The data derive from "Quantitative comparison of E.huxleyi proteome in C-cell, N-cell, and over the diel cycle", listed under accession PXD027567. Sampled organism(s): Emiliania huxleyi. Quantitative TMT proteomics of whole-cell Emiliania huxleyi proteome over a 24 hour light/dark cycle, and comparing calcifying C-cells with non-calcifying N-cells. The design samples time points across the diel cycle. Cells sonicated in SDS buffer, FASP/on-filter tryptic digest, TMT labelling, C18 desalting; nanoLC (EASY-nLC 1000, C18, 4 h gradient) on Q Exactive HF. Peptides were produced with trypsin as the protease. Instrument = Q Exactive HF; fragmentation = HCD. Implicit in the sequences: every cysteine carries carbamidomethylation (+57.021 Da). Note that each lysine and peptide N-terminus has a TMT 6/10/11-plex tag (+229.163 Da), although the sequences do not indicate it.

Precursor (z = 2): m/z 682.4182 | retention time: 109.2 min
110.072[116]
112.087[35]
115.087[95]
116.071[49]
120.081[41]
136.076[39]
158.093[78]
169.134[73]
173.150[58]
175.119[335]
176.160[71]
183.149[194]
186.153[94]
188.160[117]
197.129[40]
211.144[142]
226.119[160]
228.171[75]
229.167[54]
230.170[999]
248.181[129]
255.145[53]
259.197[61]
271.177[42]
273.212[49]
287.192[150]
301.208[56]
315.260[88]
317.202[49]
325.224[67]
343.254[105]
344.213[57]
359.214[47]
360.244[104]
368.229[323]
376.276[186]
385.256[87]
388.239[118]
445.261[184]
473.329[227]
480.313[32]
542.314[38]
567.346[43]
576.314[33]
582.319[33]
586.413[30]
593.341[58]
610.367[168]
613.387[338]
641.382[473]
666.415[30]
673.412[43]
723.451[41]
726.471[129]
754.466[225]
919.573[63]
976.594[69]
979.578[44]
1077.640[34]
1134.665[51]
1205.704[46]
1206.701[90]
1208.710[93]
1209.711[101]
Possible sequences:
- GTGPVIPQPLR | 99%
Mods: only the fixed ones
Formula: C59[13C]4H107N16[15N]O16
Precursor error: +2.4 ppm
Intensity explained: 58%
Observed mass: 1362.822 Da
Assignments:
imm(R-NH3)	112.087
y1-NH3	158.093
y1	175.119
intact tag	230.170
a1	259.197
y2-NH3	271.177
b1	287.192
a2	360.244
y3-NH3	368.229
y3	385.256
b2	388.239
b3	445.261
b4	542.314
y5-NH3	593.341
y5	610.367
a5	613.387
b5	641.382
precursor-H2O++	673.412
y6	723.451
a6	726.471
b6	754.466
y8	919.573
y9	976.594
b8	979.578
y10	1077.640